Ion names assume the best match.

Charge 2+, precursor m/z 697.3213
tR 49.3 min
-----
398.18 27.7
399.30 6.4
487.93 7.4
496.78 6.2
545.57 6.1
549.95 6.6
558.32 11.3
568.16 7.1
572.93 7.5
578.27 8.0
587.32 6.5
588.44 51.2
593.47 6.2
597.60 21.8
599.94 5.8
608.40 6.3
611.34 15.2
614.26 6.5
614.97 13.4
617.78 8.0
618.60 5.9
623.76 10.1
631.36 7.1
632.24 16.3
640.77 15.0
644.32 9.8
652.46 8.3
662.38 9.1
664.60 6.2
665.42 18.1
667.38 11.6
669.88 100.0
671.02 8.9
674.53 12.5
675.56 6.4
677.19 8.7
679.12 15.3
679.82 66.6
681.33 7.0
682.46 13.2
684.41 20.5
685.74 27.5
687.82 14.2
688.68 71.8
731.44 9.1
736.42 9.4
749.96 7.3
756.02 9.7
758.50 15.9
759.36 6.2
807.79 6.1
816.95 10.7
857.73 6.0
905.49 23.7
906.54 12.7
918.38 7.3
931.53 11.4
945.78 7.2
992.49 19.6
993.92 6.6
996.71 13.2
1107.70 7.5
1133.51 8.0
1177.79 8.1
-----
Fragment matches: 398.18 = y(3)+; 611.34 = y(5)+; 758.50 = y(6)+; 905.49 = y(7)+; 992.49 = y(8)+; 496.78 = y(8)++; 597.60 = y(10)++; 640.77 = y(11)++; 1133.51 = b(10)+; 588.44 = y(10)-H2O++; 608.40 = a(6)+; 688.68 = p-H2O++; 399.30 = y(3)+ M+1; 759.36 = y(6)+ M+1; 906.54 = y(7)+ M+1
Shortlist:
* ISSNSFM(ox)NVHLE (firm)
PTMs: oxidation on M7; Chemical formula: C59H92N16O21S; Calculated monoisotopic mass: 1392.6344 Da; Share of listed intensity explained: 33%; Protein match: Histone-lysine N-methyltransferase SETD2 (SETD2, Q9BYW2); Location: 819-830; Species: Homo sapiens; Neutral mass: 1392.628 Da; Specificity: one end was not made by the enzyme; Order not shown by the fragments: S3-N4, N8-V9, L11-E12

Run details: Taxonomy: Homo sapiens. The digest was prepared with trypsin. Fragment spectra were generated by CID and measured on LTQ Orbitrap Velos. Expect fragment mass errors of up to 0.5 m/z.